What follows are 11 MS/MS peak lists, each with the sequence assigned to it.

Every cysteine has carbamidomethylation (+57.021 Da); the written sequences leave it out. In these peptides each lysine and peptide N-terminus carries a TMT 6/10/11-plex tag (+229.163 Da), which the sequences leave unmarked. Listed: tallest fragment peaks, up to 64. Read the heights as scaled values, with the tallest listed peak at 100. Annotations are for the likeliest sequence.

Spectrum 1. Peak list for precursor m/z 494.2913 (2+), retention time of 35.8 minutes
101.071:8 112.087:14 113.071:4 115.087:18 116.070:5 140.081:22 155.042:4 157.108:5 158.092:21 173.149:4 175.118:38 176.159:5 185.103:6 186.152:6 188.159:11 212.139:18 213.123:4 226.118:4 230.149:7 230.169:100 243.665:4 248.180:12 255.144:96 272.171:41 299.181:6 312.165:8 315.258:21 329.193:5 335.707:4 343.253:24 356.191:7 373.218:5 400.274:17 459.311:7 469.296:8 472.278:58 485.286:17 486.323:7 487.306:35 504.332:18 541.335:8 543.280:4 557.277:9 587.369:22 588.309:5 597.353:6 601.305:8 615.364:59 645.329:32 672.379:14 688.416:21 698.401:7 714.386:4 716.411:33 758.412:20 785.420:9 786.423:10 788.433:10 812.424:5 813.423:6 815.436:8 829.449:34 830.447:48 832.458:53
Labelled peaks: {"175.118": "y1", "272.171": "y2", "373.218": "y3", "588.309": "y5", "645.329": "y6", "343.253": "b1", "400.274": "b2", "487.306": "b3", "615.364": "b4", "716.411": "b5", "157.108": "y1-H2O", "158.092": "y1-NH3", "255.144": "y2-NH3", "356.191": "y3-NH3", "469.296": "b3-H2O", "597.353": "b4-H2O", "698.401": "b5-H2O", "315.258": "a1", "459.311": "a3", "587.369": "a4", "688.416": "a5", "485.286": "parent-H2O++", "101.071": "Imm-Q", "112.087": "Imm-R-NH3", "230.169": "intact tag"}
Top candidate: LGSQTPR
Confidence in the match: 0.99
Competing matches: -
Elemental formula: C39[13C]4H75N12[15N]O13 | Protein match: SLX4 structure-specific endonuclease subunit homolog (S. cerevisiae) (Slx4, F7A9G8) | Residues: 51-57 | Organism: Mus musculus

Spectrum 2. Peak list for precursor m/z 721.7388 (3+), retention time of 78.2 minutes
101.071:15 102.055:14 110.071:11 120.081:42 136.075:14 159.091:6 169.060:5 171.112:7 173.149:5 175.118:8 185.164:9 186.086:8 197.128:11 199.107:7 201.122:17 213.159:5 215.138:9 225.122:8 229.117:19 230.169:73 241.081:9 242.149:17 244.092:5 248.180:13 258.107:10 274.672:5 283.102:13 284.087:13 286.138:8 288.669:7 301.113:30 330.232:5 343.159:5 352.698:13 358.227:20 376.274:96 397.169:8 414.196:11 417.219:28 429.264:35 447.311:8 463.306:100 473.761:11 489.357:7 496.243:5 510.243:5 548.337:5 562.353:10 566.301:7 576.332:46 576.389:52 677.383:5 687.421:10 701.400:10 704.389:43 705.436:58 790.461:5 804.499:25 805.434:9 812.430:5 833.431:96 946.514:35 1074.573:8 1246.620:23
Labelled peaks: {"376.274": "y1", "463.306": "y2", "576.389": "y3", "705.436": "y4", "804.499": "y5", "358.227": "b1", "429.264": "b2", "576.332": "b3", "704.389": "b4", "833.431": "b5", "946.514": "b6", "1074.573": "b7", "1246.620": "b9", "687.421": "y4-H2O", "330.232": "a1", "548.337": "a3", "805.434": "a5", "185.164": "internal-LV-CO", "186.086": "internal-QG", "201.122": "internal-LS", "213.159": "internal-LV", "229.117": "internal-DL", "242.149": "internal-LQ", "258.107": "internal-QE", "286.138": "internal-GDL", "301.113": "internal-QGD", "414.196": "internal-LQGD", "101.071": "Imm-Q", "102.055": "Imm-E", "120.081": "Imm-F", "230.169": "intact tag"}
Top candidate: QAFQELQGDLVELSK
Confidence in the match: 0.99
Competing matches: -
Elemental formula: C91[13C]8H161N21[15N]2O30 | Protein match: Pumilio homolog 3 (Pum3, Q8BKS9) | Residues: 196-210 | Organism: Mus musculus

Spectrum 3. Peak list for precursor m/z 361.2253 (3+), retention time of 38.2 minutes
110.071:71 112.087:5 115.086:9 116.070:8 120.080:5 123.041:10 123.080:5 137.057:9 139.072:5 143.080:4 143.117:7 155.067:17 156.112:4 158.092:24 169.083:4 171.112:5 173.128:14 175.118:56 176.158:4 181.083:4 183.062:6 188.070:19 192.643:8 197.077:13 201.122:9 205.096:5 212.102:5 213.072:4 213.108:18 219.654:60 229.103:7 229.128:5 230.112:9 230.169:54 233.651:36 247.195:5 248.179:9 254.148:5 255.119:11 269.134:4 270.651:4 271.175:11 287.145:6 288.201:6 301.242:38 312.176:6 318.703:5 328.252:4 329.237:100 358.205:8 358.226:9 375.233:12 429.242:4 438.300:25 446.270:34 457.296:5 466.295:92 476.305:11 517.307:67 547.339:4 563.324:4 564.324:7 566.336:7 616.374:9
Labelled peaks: {"175.118": "y1", "288.201": "y2", "375.233": "y3", "446.270": "y4", "517.307": "y5", "616.374": "y6", "329.237": "b1", "466.295": "b2", "233.651": "b2++", "318.703": "b4++", "158.092": "y1-NH3", "271.175": "y2-NH3", "358.205": "y3-NH3", "429.242": "y4-NH3", "301.242": "a1", "438.300": "a2", "115.086": "internal-AA-CO", "143.080": "internal-AA", "143.117": "internal-VA-CO", "171.112": "internal-VA", "173.128": "internal-SL-CO", "201.122": "internal-SL", "212.102": "internal-AAS-H2O", "230.112": "internal-AAS", "110.071": "Imm-H", "112.087": "Imm-R-NH3", "230.169": "intact tag"}
Top candidate: VHVAASLR
Confidence in the match: 0.99
Competing matches: -
Elemental formula: C45[13C]4H85N14[15N]O12 | Protein match: Focadhesin (Focad, A2AKG8) | Residues: 1157-1164 | Organism: Mus musculus

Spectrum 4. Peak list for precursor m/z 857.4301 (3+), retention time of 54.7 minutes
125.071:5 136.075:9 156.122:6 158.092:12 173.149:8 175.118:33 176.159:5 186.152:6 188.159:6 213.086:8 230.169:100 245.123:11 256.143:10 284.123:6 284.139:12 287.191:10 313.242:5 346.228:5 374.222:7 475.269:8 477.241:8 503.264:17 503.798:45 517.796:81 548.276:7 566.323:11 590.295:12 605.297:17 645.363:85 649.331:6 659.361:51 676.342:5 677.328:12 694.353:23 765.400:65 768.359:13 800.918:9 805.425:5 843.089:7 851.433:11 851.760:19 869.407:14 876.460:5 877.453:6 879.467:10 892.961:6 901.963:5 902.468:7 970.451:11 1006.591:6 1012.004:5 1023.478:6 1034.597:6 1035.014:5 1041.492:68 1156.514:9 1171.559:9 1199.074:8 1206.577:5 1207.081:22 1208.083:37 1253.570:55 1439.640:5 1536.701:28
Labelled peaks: {"175.118": "y1", "477.241": "y5", "548.276": "y6", "605.297": "y7", "768.359": "y8", "869.407": "y9", "970.451": "y10", "1041.492": "y11", "1156.514": "y12", "1253.570": "y13", "1439.640": "y14", "1536.701": "y15", "287.191": "b1", "374.222": "b2", "503.264": "b3", "590.295": "b4", "677.328": "b5", "517.796": "b6++", "566.323": "b7++", "659.361": "b8++", "765.400": "b10++", "800.918": "b11++", "901.963": "b13++", "1012.004": "b15++", "158.092": "y1-NH3", "245.123": "y2-NH3", "1023.478": "y11-H2O", "892.961": "b13-H2O++", "346.228": "a2", "475.269": "a3", "649.331": "a5", "851.760": "parent-NH3+++", "213.086": "internal-PD", "256.143": "internal-PW-CO", "284.123": "internal-PDA", "284.139": "internal-PW", "136.075": "Imm-Y", "230.169": "intact tag", "902.468": "b13++ isotope"}
Top candidate: GSESSKPWPDATTYGAGSASR
Confidence in the match: 0.99
Competing matches: -
Elemental formula: C105[13C]8H174N28[15N]2O38 | Protein match: Thyroid hormone receptor-associated protein 3 (Thrap3, Q569Z6) | Residues: 216-236 | Organism: Mus musculus

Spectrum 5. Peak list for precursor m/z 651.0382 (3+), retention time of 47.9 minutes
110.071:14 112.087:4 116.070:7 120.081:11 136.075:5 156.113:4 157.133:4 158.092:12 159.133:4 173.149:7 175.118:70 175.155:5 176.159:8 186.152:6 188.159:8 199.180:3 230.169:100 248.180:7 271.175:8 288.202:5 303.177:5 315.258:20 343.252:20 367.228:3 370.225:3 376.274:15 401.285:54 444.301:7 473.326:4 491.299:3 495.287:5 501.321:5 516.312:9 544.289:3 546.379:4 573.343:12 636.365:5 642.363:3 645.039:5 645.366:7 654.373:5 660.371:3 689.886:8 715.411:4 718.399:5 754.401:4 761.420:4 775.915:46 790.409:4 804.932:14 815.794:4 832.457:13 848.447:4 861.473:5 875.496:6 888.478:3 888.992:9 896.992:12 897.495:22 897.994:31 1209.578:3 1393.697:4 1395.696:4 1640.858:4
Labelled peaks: {"175.118": "y1", "288.202": "y2", "401.285": "y3", "516.312": "y4", "689.886": "y10++", "754.401": "y11++", "804.932": "y12++", "343.252": "b1", "444.301": "b2", "573.343": "b3", "660.371": "b4", "761.420": "b5", "848.447": "b6", "718.399": "b9++", "775.915": "b10++", "832.457": "b11++", "888.992": "b12++", "158.092": "y1-NH3", "271.175": "y2-NH3", "642.363": "b4-H2O", "315.258": "a1", "645.039": "parent-H2O+++", "715.411": "internal-KEDL", "112.087": "Imm-R-NH3", "230.169": "intact tag"}
Top candidate: ITESTSTKEDLLR
Confidence in the match: 0.99
Competing matches: -
Elemental formula: C78[13C]8H149N19[15N]2O29 | Protein match: Cohesin subunit SA-2 (Stag2, O35638) | Residues: 748-760 | Organism: Mus musculus

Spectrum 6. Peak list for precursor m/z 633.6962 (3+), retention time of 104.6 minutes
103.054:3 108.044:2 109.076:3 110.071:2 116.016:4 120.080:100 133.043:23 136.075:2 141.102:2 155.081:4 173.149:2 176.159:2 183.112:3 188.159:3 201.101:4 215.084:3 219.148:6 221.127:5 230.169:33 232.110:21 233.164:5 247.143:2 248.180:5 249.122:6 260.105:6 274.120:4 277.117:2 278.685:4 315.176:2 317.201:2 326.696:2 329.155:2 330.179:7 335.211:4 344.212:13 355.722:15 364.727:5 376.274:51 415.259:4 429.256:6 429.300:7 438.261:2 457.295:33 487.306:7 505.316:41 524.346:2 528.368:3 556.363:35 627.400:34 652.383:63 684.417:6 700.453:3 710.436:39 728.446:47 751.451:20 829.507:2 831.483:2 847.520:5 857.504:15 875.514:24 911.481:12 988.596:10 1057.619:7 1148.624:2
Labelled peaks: {"376.274": "y1", "505.316": "y2", "652.383": "y3", "326.696": "y3++", "751.451": "y4", "911.481": "y5", "344.212": "b1", "457.295": "b2", "556.363": "b3", "627.400": "b4", "728.446": "b5", "875.514": "b6", "988.596": "b7", "1148.624": "b8", "487.306": "y2-H2O", "710.436": "b5-H2O", "857.504": "b6-H2O", "429.300": "a2", "528.368": "a3", "700.453": "a5", "847.520": "a6", "219.148": "internal-VF-CO", "221.127": "internal-TF-CO", "232.110": "internal-CV-CO", "247.143": "internal-VF", "249.122": "internal-TF", "260.105": "internal-CV", "274.120": "internal-IC", "277.117": "internal-FE", "120.080": "Imm-F", "133.043": "Imm-C(cam)", "230.169": "intact tag"}
Top candidate: NLVATFICVFEK
Confidence in the match: 0.99
Competing matches: -
Elemental formula: C83[13C]8H145N17[15N]2O22S | Protein match: Pre-mRNA cleavage complex 2 protein Pcf11 (Pcf11, G3X9Z4) | Residues: 95-106 | Organism: Mus musculus

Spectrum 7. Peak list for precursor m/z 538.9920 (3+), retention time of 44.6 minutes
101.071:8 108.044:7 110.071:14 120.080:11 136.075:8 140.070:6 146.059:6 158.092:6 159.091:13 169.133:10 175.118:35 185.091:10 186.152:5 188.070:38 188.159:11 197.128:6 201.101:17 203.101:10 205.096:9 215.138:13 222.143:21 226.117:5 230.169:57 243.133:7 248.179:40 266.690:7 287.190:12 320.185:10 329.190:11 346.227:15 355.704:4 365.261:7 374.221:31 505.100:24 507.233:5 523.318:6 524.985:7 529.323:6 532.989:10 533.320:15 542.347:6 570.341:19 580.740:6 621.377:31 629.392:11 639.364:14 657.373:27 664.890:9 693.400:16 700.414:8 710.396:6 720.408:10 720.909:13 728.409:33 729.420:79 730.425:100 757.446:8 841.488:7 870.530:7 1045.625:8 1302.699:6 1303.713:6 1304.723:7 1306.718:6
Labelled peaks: {"175.118": "y1", "266.690": "y2++", "1045.625": "y7", "523.318": "y7++", "621.377": "y9++", "664.890": "y10++", "287.190": "b1", "374.221": "b2", "570.341": "b4", "657.373": "b5", "728.409": "b6", "841.488": "b7", "158.092": "y1-NH3", "629.392": "y3-NH3", "757.446": "y4-NH3", "870.530": "y5-NH3", "639.364": "b5-H2O", "710.396": "b6-H2O", "346.227": "a2", "542.347": "a4", "700.414": "a6", "532.989": "parent-H2O+++", "533.320": "parent-NH3+++", "101.071": "Imm-Q", "230.169": "intact tag"}
Top candidate: GSPVSALQNKR
Confidence in the match: 0.99
Competing matches: -
Elemental formula: C64[13C]8H125N19[15N]2O20 | Protein match: THO complex subunit 2 (Thoc2, B1AZI6) | Residues: 406-416 | Organism: Mus musculus

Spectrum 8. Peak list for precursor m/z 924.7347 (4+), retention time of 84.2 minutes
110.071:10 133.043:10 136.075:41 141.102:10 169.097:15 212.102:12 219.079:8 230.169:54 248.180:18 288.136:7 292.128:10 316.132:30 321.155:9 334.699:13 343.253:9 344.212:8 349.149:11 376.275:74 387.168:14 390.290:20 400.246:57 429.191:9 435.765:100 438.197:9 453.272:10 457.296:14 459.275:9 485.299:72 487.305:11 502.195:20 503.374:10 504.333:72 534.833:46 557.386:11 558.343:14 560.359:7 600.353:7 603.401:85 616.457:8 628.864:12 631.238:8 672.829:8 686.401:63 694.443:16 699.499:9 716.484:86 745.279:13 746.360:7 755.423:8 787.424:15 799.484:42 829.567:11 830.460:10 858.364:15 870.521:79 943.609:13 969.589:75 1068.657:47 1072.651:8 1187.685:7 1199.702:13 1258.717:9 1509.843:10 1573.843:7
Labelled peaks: {"376.275": "y1", "504.333": "y2", "603.401": "y3", "716.484": "y4", "829.567": "y5", "943.609": "y6", "1072.651": "y7", "1187.685": "y8", "1258.717": "y9", "1573.843": "y12", "787.424": "y12++", "344.212": "b1", "457.296": "b2", "558.343": "b3", "686.401": "b4", "799.484": "b5", "870.521": "b6", "969.589": "b7", "1068.657": "b8", "1199.702": "b9", "487.305": "y2-NH3", "1509.843": "y12-CH4SO", "755.423": "y12-CH4SO++", "141.102": "internal-PA-CO", "169.097": "internal-PA", "219.079": "internal-AM(ox)", "288.136": "internal-VMG", "292.128": "internal-GAY", "316.132": "internal-PAM(ox)", "349.149": "internal-GGAY", "387.168": "internal-PAM(ox)A", "502.195": "internal-PAM(ox)AD", "631.238": "internal-PAM(ox)ADE", "133.043": "Imm-C(cam)", "136.075": "Imm-Y", "230.169": "intact tag"}
Top candidate: NITQIAVVMGSCTAGGAYVPAM(ox)ADENIIVQK
Confidence in the match: 0.99
Competing matches: -
Elemental formula: C154[13C]8H269N39[15N]2O50S3 | Protein match: Methylcrotonoyl-CoA carboxylase beta chain, mitochondrial (Mccc2, Q3ULD5) | Residues: 205-235 | Organism: Mus musculus

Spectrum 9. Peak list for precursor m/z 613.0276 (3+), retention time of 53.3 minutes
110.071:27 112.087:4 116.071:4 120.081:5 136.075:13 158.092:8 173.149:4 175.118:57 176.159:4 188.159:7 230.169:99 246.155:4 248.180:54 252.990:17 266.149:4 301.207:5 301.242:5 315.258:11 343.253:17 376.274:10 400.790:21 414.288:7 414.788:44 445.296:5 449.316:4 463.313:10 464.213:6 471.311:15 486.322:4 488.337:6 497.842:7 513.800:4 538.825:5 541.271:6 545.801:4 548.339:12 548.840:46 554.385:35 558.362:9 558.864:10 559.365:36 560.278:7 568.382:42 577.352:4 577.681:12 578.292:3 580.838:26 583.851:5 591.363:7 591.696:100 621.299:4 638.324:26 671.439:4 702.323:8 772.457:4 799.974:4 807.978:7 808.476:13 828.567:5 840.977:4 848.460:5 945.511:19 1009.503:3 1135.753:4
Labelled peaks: {"175.118": "y1", "702.323": "y6", "1009.503": "y9", "343.253": "b1", "471.311": "b2", "828.567": "b3", "414.788": "b3++", "463.313": "b4++", "1135.753": "b6", "568.382": "b6++", "158.092": "y1-NH3", "541.271": "y5-CH4SO", "638.324": "y6-CH4SO", "848.460": "y8-CH4SO", "945.511": "y9-CH4SO", "315.258": "a1", "591.696": "parent-CH4SO+++", "266.149": "internal-PPA", "112.087": "Imm-R-NH3", "230.169": "intact tag"}
Top candidate: IQKPPLPPAM(ox)DR
Confidence in the match: 0.99
Competing matches: -
Elemental formula: C77[13C]8H143N19[15N]2O21S

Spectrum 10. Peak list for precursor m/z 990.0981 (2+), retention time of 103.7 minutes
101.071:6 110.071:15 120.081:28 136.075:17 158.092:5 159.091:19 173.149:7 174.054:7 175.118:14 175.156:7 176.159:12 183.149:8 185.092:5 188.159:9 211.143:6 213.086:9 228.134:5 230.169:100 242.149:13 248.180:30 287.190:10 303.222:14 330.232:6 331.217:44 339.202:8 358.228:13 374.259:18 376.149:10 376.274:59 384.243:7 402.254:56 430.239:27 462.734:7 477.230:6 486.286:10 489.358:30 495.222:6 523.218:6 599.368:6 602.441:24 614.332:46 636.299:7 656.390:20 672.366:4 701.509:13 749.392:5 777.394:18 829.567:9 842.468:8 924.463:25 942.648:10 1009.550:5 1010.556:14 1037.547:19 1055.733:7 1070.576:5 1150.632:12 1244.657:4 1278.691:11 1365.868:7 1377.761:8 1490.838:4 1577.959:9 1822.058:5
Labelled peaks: {"376.274": "y1", "489.358": "y2", "602.441": "y3", "701.509": "y4", "829.567": "y5", "942.648": "y6", "1055.733": "y7", "1365.868": "y9", "331.217": "b1", "402.254": "b2", "614.332": "b4", "777.394": "b5", "924.463": "b6", "1037.547": "b7", "1150.632": "b8", "1278.691": "b9", "1377.761": "b10", "1490.838": "b11", "384.243": "b2-H2O", "303.222": "a1", "374.259": "a2", "1009.550": "a7", "185.092": "internal-PD-CO", "213.086": "internal-PD", "228.134": "internal-QV", "242.149": "internal-LQ", "376.149": "internal-PDY", "523.218": "internal-PDYF", "636.299": "internal-PDYFL", "101.071": "Imm-Q", "120.081": "Imm-F", "136.075": "Imm-Y", "230.169": "intact tag"}
Top candidate: TAPDYFLLQVLLK
Confidence in the match: 0.99
Competing matches: -
Elemental formula: C90[13C]8H157N17[15N]2O23 | Protein match: SUMO-activating enzyme subunit 1 (Sae1, Q9R1T2) | Residues: 240-252 | Organism: Mus musculus

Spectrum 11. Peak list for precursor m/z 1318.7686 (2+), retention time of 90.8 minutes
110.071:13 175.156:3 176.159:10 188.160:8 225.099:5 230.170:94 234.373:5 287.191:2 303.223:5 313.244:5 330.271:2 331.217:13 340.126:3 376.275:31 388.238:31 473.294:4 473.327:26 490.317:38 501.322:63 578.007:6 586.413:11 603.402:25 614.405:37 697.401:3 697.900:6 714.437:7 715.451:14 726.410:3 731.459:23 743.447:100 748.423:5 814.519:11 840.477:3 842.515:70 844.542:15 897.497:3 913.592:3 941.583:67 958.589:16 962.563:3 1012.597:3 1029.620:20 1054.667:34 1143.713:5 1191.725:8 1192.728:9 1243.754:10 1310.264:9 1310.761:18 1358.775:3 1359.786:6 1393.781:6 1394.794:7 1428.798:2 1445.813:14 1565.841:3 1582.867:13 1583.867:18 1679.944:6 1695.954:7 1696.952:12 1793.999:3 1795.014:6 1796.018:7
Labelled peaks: {"376.275": "y1", "490.317": "y2", "603.402": "y3", "731.459": "y4", "844.542": "y5", "958.589": "y6", "1029.620": "y7", "1243.754": "y9", "1358.775": "y10", "1445.813": "y11", "1582.867": "y12", "1695.954": "y13", "1795.014": "y14", "331.217": "b1", "388.238": "b2", "501.322": "b3", "614.405": "b4", "743.447": "b5", "842.515": "b6", "941.583": "b7", "1054.667": "b8", "1191.725": "b9", "1393.781": "b11", "697.401": "b11++", "473.294": "y2-NH3", "714.437": "y4-NH3", "1012.597": "y7-NH3", "1565.841": "y12-NH3", "303.223": "a1", "473.327": "a3", "586.413": "a4", "715.451": "a5", "814.519": "a6", "913.592": "a7", "1310.264": "parent-NH3++", "225.099": "internal-HS", "340.126": "internal-HSD", "110.071": "Imm-H", "230.170": "intact tag", "1192.728": "b9 isotope", "1310.761": "parent-NH3++ isotope", "1394.794": "b11 isotope", "1583.867": "y12 isotope", "1696.952": "y13 isotope", "1796.018": "y14 isotope"}
Top candidate: TGLIEVVLHSDTIANIQLNK
Confidence in the match: 0.99
Competing matches: -
Elemental formula: C112[13C]8H204N28[15N]2O35

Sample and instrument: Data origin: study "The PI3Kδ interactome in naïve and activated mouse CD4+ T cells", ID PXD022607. In terms of species, the sample is from Mus musculus. Streptavidin pull-down of p110δ-AviTag or control from lysates; in-gel trypsin digestion; TMT10plex labelling; high-pH reversed-phase fractionation; nLC-MS/MS on Q Exactive Plus with HCD. Sample conditions: material: CD4+ T cell blasts; extract: streptavidin affinity purification; mixed: p110δ-AviTag vs control pull-down, unstimulated vs TCR-stimulated. Cleavage enzyme: trypsin. Instrument: Q Exactive Plus (fragmentation by HCD).